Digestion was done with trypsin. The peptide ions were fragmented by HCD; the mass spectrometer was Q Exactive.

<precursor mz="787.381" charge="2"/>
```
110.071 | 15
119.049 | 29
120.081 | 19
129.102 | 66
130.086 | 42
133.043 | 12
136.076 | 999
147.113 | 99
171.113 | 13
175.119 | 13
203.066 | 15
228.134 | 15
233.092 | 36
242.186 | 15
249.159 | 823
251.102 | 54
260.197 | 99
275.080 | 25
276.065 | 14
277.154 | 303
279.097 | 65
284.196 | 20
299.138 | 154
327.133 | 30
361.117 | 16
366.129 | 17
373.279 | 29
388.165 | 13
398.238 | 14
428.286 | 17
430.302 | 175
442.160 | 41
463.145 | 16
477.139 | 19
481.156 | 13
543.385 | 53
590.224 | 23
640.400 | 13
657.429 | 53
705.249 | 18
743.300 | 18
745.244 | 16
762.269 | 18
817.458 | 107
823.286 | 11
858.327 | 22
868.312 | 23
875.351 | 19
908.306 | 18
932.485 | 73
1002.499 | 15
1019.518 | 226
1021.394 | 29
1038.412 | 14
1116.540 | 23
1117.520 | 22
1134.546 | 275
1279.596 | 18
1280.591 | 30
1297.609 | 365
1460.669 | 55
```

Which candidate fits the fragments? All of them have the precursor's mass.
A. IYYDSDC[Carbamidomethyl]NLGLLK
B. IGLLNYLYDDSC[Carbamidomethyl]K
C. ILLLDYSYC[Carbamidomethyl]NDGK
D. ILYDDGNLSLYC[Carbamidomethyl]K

A, which is IYYDSDC[Carbamidomethyl]NLGLLK.

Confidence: secure, 99%
Peak labels: 129.102 (y1-H2O); 130.086 (y1-NH3); 133.043 (imm. C(cam)); 136.076 (imm. Y); 147.113 (y1); 171.113 (internal-LG); 203.066 (internal-DS); 228.134 (internal-NL); 242.186 (y2-H2O); 249.159 (a2); 251.102 (internal-YD-CO); 260.197 (y2); 275.080 (internal-C[Carbamidomethyl]N); 276.065 (internal-DC[Carbamidomethyl]); 277.154 (b2); 279.097 (internal-YD); 284.196 (internal-LGL); 299.138 (internal-YY-CO); 327.133 (internal-YY); 366.129 (internal-YDS); 373.279 (y3); 388.165 (internal-C[Carbamidomethyl]NL); 398.238 (internal-NLGL); 430.302 (y4); 442.160 (internal-YYD); 477.139 (internal-SDC[Carbamidomethyl]N); 481.156 (internal-YDSD); 543.385 (y5); 640.400 (y6-NH3); 657.429 (y6); 817.458 (y7); 932.485 (y8); 1002.499 (y9-NH3); 1019.518 (y9); 1116.540 (y10-H2O); 1117.520 (y10-NH3); 1134.546 (y10); 1279.596 (y11-H2O); 1280.591 (y11-NH3); 1297.609 (y11); 1460.669 (y12)